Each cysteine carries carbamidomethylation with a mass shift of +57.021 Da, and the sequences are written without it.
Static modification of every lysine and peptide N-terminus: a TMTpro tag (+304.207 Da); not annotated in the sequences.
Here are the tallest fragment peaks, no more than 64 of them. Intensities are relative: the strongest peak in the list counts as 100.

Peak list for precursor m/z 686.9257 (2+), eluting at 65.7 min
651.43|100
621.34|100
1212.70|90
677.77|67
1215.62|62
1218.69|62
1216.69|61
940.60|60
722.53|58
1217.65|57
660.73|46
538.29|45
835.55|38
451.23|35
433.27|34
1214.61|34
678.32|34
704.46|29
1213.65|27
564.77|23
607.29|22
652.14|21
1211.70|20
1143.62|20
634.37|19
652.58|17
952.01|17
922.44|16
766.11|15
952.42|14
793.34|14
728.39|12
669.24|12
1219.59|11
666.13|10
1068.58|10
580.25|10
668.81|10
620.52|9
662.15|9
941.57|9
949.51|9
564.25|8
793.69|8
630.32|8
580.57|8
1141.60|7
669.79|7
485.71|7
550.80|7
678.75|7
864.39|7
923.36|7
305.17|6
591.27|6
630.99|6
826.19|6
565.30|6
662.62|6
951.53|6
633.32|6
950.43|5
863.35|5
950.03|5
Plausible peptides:
  QFAALSK: 99%
Mods: only the fixed ones
Molecular formula: C51[13C]14H107N11[15N]4O16
Calculated mass: 1371.8371 Da
Backbone bonds with an ion: 5 of 6
From protein: Ferrous iron transport periplasmic protein EfeO, contains peptidase-M75 domain and (Frequently) cupredoxin-like domain (KY5_2273, A0A291Q6D4)
Residues: 334-340
Order taken from the database: A4-L5
Fragment ions: 651.43 y3 or b3 | 677.77 precursor-H2O++ | 940.60 y6 | 722.53 y4 | 538.29 y2 | 835.55 b5 | 451.23 y1 | 433.27 b1 | 704.46 b4-H2O or y4-H2O | 634.37 b3-NH3 | 580.25 b2 | 941.57 y6 iso1 | 633.32 b3-H2O

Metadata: Material from Streptomyces formicae was analysed. Experimental condition: material: whole-cell biomass; medium: SFM agar; time: 5 days growth. Proteins were proteolysed with trypsin. Data were collected with CID fragmentation on Orbitrap Eclipse. Fragments were measured at unit resolution, so match them within 0.5 m/z.